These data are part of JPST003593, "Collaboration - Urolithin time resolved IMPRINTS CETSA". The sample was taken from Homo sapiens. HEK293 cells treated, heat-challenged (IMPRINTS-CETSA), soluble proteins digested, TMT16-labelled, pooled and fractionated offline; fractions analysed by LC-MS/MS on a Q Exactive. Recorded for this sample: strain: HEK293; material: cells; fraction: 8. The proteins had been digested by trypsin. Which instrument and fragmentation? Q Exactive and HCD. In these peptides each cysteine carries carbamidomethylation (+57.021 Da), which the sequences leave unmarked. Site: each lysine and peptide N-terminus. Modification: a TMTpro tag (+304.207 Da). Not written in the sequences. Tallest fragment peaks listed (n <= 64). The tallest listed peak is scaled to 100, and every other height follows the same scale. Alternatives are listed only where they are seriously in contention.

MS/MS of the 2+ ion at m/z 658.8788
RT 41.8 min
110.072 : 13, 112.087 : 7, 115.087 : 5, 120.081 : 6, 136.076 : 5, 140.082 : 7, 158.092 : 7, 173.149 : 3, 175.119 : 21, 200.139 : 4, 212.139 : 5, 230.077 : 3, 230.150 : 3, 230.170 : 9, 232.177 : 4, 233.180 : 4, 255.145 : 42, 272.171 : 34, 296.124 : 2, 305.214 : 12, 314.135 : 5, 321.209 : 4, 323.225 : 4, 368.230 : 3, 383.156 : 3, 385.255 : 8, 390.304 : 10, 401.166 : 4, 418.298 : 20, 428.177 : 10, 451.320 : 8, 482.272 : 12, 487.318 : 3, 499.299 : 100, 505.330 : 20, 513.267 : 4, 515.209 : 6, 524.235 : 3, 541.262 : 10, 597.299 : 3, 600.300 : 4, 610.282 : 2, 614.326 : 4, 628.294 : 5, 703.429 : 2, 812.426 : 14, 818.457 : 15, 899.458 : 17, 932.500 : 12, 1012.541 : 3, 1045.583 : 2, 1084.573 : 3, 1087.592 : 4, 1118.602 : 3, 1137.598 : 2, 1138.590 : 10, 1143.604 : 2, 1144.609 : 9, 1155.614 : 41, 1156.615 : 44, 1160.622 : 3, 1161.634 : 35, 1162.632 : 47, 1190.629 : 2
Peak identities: 112.087 -> imm R-NH3 | 158.092 -> y1-NH3 | 175.119 -> y1 | 230.077 -> int(DN) | 255.145 -> y2-NH3 | 272.171 -> y2 | 296.124 -> int(PTD-H2O) | 305.214 -> whole tag | 314.135 -> int(PTD) | 368.230 -> y3-NH3 | 385.255 -> y3 | 390.304 -> a1 | 401.166 -> int(SPTD) | 418.298 -> b1 | 428.177 -> int(PTDN) | 482.272 -> y4-NH3 | 487.318 -> b2-H2O | 499.299 -> y4 | 505.330 -> b2 | 541.262 -> int(PTDNL) | 597.299 -> y5-NH3 | 614.326 -> y5 | 703.429 -> b4 | 812.426 -> y7 | 818.457 -> b5 | 899.458 -> y8 | 932.500 -> b6 | 1045.583 -> b7
Assignment: LSPTDNLPR - secure, 99%
Monoisotopic mass: 1315.7421 Da
Mass error: +0.8 ppm
Share of listed intensity explained: 56%
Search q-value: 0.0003
Taxon: Homo sapiens
Residues the ladder does not order: P3-T4